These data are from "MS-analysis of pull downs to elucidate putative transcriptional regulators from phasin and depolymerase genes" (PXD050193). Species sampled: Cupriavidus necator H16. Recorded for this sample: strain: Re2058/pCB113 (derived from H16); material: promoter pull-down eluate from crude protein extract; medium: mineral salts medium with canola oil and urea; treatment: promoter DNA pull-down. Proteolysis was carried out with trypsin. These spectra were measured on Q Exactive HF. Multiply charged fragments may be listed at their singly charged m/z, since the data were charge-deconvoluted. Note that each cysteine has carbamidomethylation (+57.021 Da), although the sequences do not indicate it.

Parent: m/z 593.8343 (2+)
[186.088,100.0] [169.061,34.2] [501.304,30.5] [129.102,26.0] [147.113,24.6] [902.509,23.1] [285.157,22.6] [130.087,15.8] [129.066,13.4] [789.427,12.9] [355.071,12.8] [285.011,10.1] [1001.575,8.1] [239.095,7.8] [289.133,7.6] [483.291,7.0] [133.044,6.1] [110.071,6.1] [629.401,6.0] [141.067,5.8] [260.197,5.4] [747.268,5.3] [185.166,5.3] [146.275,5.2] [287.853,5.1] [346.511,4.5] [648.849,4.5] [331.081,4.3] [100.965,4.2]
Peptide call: GQVLCKPGSIK
Reliability: firm, 99%
Molecular formula: C51H91N15O15S
Error: +0.1 ppm
Share of listed intensity explained: 78%
Backbone bonds with an ion: 7 of 10
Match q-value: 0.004
Precursor neutral mass: 1185.654 Da
Fragment assignments: 129.102 y1-H2O; 130.087 y1-NH3; 133.044 Imm-C(cam); 147.113 y1; 169.061 b2-NH3; 186.088 b2; 260.197 y2; 285.157 b3; 289.133 CK internal; 483.291 y5-H2O; 501.304 y5; 629.401 y6; 789.427 y7; 902.509 y8; 1001.575 y9